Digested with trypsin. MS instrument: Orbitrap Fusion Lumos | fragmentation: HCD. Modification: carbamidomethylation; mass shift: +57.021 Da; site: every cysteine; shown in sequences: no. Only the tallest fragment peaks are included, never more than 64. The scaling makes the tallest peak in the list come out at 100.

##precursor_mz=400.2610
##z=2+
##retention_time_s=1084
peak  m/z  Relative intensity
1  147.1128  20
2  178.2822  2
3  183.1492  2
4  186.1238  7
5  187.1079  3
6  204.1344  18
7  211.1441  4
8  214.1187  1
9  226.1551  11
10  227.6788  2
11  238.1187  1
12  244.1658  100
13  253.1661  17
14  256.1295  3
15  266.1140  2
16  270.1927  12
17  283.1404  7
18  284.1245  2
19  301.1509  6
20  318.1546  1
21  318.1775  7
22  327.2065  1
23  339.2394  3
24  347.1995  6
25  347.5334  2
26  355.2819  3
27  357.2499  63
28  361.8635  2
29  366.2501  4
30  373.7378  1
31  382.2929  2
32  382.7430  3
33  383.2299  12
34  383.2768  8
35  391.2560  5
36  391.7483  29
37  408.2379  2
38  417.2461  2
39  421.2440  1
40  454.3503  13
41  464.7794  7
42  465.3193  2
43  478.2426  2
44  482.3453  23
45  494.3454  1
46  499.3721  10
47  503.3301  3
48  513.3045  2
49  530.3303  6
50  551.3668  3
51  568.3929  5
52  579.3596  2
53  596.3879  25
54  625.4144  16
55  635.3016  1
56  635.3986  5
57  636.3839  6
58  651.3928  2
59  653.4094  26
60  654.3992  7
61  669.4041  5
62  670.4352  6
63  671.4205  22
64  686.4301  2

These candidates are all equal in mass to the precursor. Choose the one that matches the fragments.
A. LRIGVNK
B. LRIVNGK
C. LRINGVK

Answer: B, LRIVNGK. Matching b and y ions: 8 for A, 12 for B and 8 for C.

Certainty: almost certain, 99%
Ions assigned:
ion	m/z
y1	147.11
y2	204.13
y3	318.18
y4	417.25
y5	530.33
y6	686.43
b2	270.19
b3	383.28
b4	482.35
b5	596.39
b6	653.41
b6(2+)	327.21
y2-H2O	186.12
y2-NH3	187.11
y3-NH3	301.15
y5-NH3	513.30
y6-NH3	669.40
b2-NH3	253.17
b3-NH3	366.25
b4-NH3	465.32
b5-NH3	579.36
b6-H2O	635.40
b6-NH3	636.38
a3	355.28
a4	454.35
a5	568.39
a6	625.41
parent-H2O(2+)	391.26
parent-NH3(2+)	391.75
VN internal	214.12